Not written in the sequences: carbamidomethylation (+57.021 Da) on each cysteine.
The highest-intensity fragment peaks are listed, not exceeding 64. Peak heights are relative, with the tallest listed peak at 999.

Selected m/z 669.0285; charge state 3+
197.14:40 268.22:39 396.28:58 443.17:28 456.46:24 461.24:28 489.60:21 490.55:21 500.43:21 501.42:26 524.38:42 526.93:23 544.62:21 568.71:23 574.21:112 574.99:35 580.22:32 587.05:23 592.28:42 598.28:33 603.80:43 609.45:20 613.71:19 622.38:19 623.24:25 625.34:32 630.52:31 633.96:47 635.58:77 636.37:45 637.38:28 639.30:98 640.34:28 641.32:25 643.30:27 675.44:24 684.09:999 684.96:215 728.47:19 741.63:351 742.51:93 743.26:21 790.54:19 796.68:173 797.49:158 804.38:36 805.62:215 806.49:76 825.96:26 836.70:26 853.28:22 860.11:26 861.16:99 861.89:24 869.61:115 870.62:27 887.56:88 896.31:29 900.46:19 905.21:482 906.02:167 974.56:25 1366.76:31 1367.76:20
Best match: (+26.02)-VAAQQDPPSVLQEELAKR
Conf.: 0.35
What each peak is: y10^2 587.05, y11^2 +P 635.58, y12 +P 1366.76, y12^2 684.09, y13^2 +D 741.63, y14^2 +Q 805.62, y15^2 +Q 869.61, y16^2 +A 905.21, b2 +(+26.02)-VA 197.14, b3 +A 268.22, b4 +Q 396.28, b5 +Q 524.38, b6 +D 639.30, y14-18^2 796.68, y15-18^3 574.21, b10-18^2 501.42, b6 isotope 640.34, y12 isotope 1367.76

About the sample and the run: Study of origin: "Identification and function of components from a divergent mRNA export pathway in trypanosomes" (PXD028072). Species of origin: Trypanosoma cruzi Dm28c. Experimental condition: strain: Dm28c; treatment: pull-down bait TcSub2. For digestion, trypsin was used. The instrument used was LTQ Orbitrap XL ETD. Fragment masses are of low resolution, good to about 0.5 m/z.